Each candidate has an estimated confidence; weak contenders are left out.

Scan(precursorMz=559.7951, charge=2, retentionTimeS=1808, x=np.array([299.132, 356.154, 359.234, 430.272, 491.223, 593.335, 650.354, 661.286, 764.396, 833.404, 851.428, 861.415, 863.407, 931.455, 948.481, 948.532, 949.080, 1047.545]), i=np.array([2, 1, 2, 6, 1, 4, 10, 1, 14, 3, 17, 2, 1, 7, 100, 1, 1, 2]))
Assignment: AVPSNGYAAIR (confidence 99%)
Mods: none
Molecular formula: C49H79N15O15
Calculated mass: 1117.5880 Da
Precursor mass error: -11.0 ppm
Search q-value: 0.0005
From protein: Laccase BP76 (A0A0S3AND7)
Precursor neutral mass: 1117.576 Da
Specificity: one end was not made by the enzyme
Fragment matches: [(359.23, "y3"), (430.27, "y4"), (593.34, "y5"), (650.35, "y6"), (764.40, "y7"), (851.43, "y8"), (948.48, "y9"), (1047.55, "y10"), (931.46, "y9-NH3"), (299.13, "internal PSN"), (356.15, "internal PSNG")]

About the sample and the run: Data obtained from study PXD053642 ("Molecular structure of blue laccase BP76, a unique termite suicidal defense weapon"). Sampled organism(s): Neocapritermes taracua. Sample details: material: purified blue laccase BP76 protein; extract: LysC and trypsin digest. Digested with trypsin. Data acquired on timsTOF SCP.